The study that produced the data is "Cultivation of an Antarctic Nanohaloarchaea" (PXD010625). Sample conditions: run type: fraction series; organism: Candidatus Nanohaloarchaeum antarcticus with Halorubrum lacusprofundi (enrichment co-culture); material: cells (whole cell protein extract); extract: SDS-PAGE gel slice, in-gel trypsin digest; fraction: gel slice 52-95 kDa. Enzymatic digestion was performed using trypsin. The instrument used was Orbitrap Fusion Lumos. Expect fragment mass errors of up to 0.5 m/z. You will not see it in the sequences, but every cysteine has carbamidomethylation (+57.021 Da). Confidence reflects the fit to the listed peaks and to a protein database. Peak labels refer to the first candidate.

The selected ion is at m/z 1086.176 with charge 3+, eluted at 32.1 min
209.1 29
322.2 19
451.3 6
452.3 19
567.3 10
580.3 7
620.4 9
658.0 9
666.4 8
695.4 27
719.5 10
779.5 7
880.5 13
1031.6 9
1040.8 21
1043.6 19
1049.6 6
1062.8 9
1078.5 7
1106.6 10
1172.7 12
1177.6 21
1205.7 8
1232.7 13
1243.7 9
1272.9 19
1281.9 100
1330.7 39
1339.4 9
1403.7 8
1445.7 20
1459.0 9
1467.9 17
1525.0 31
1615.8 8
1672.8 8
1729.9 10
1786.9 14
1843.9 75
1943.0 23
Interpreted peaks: y3 +YNR (452.3), y4 +D (567.3), y5 +V (666.4), y6 +L (779.5), y7 +T (880.5), y8 +Y (1043.6), y9 +E (1172.7), y10 +A (1243.7), y11 +S (1330.7), y12 +D (1445.7), y14 +GI (1615.8), y15 +G (1672.8), y16 +G (1729.9), y17 +G (1786.9), y18 +G (1843.9), y19 +V (1943.0), y20^2+ +H (1040.8), y25^2+ (1281.9), y26^2+ +D (1339.4), y29^2+ +LEE (1525.0), y30^3+ +H (1062.8), b2 +AH (209.1), b3 +L (322.2), b4 +E (451.3), b5 +E (580.3), b6 +D (695.4), b10 (1049.6), b11 +Q (1177.6), b12^2+ +H (658.0), y25-H2O^2+ (1272.9), b10-H2O or y20-H2O^2+ (1031.6)
Best candidate: AHLEEDPGSLQHVGGGGGIDSAEYTLVDYNR
Confidence: 0.99
Modified residues: none; Elemental formula: C139H210N40O51; Share of listed intensity explained: 87%; Cleavages seen: 24 of 30; Measured neutral mass: 3255.506 Da; Order not shown by the fragments: P7-L10, G18-I19, Y29-R31